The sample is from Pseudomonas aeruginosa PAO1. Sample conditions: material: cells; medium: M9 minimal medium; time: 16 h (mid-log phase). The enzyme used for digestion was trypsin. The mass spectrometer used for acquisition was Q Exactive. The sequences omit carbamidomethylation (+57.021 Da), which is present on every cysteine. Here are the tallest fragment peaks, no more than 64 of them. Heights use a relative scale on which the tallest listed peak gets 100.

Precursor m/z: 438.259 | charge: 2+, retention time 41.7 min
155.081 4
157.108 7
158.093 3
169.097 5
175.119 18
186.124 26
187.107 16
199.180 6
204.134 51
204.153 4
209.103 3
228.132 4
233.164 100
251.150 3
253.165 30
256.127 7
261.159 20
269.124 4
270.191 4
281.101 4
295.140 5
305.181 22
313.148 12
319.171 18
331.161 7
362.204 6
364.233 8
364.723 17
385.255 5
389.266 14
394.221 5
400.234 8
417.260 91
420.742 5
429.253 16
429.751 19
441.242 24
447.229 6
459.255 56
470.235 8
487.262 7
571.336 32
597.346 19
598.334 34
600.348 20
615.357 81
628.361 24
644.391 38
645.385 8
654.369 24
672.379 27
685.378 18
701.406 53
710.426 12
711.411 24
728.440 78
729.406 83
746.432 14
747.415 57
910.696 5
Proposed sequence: FLRPGTGK (prob. 0.99)
Formula: C40H66N12O10
Matched intensity: 75%
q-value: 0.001
Observed mass: 874.503 Da
Specificity: one end was not made by the enzyme
Residues the ladder does not order: none
Peak assignments: 155.081 (PG internal) | 186.124 (y(2)-H2O+) | 187.107 (y(2)-NH3+) | 204.134 (y(2)+) | 233.164 (a(2)+) | 256.127 (PGT internal) | 261.159 (b(2)+) | 270.191 (LR internal) | 305.181 (y(3)+) | 313.148 (PGTG internal) | 362.204 (y(4)+) | 364.723 (y(7)++) | 389.266 (a(3)+) | 400.234 (b(3)-NH3+) | 417.260 (b(3)+) | 429.253 (p-H2O++) | 441.242 (y(5)-H2O+) | 459.255 (y(5)+) | 571.336 (b(5)+) | 597.346 (y(6)-H2O+) | 598.334 (y(6)-NH3+) | 615.357 (y(6)+) | 644.391 (a(6)+) | 654.369 (b(6)-H2O+) | 672.379 (b(6)+) | 701.406 (a(7)+) | 710.426 (y(7)-H2O+) | 711.411 (y(7)-NH3+) | 728.440 (y(7)+) | 729.406 (b(7)+)